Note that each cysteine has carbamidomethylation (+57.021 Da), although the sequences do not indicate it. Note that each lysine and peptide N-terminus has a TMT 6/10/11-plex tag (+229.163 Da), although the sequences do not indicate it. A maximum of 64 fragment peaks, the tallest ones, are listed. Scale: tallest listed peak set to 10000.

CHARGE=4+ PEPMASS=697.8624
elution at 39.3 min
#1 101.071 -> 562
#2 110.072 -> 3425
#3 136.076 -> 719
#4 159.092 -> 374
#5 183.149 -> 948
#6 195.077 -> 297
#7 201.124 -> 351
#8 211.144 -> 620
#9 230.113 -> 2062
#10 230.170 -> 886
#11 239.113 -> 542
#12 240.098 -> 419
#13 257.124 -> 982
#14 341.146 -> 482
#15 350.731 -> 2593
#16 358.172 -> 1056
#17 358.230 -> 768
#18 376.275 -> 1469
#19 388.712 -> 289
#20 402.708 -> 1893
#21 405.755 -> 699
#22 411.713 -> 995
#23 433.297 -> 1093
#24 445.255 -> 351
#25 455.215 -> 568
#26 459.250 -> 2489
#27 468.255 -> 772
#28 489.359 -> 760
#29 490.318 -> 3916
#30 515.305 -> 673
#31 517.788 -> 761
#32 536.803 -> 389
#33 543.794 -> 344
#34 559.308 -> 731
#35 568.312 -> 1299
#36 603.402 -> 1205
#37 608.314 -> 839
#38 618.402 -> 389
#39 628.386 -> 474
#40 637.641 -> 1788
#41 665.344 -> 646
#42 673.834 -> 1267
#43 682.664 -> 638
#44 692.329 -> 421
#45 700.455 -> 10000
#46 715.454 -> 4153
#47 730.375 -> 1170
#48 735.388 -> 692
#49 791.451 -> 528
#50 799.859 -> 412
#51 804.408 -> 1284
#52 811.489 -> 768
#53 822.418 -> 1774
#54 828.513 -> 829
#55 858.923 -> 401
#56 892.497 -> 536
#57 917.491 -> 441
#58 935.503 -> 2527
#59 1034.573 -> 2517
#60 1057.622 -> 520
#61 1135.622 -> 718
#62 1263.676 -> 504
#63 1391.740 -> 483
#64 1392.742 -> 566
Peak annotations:
| m/z | ion |
|---|---|
| 110.072 | imm H |
| 136.076 | imm Y |
| 230.170 | whole tag |
| 358.230 | y4++ |
| 376.275 | y1+ |
| 489.359 | y2+ |
| 515.305 | b3+ |
| 536.803 | y7++ |
| 543.794 | b8++ |
| 608.314 | b9++ |
| 618.402 | y3+ |
| 628.386 | b4+ |
| 637.641 | b15+++ |
| 665.344 | y9++ |
| 673.834 | b10++ |
| 715.454 | y4+ |
| 730.375 | b11++ |
| 791.451 | b5+ |
| 858.923 | b13++ |
| 892.497 | b6+ |
Likeliest peptide: GIDIYTHGEMIPCHGYPELK
Estimated confidence: 0.99
Modified residues: only the fixed ones; Molecular formula: C120[13C]8H196N28[15N]2O35S2; Calculated mass: 2787.4130 Da; Error: +2.7 ppm; Backbone bonds with an ion: 14 of 19; Measured neutral mass: 2787.420 Da; Residues whose order the peaks leave open: G1-D3, H7-G8, P12-C13, H14-G15
Likely also present: STGPYSLVTQQPLGGK, charge 3, m/z 697.73; its peaks: y2+ 433.297, y3+ 490.318, y4+ 603.402, y5+ 700.455, b5+ 735.388, b6+ 822.418, y6+ 828.513, b7+ 935.503, b8+ 1034.573, y8+ 1057.622, b9+ 1135.622, b10+ 1263.676, b11+ 1391.740

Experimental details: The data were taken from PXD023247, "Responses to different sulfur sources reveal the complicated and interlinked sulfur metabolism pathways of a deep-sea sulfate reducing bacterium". The sample was sourced from Oceanidesulfovibrio marinus. The sample: run type: fraction series; strain: CS1; material: cells. The protein sample was treated with trypsin for digestion. Spectra from Q Exactive Plus, fragmentation method HCD.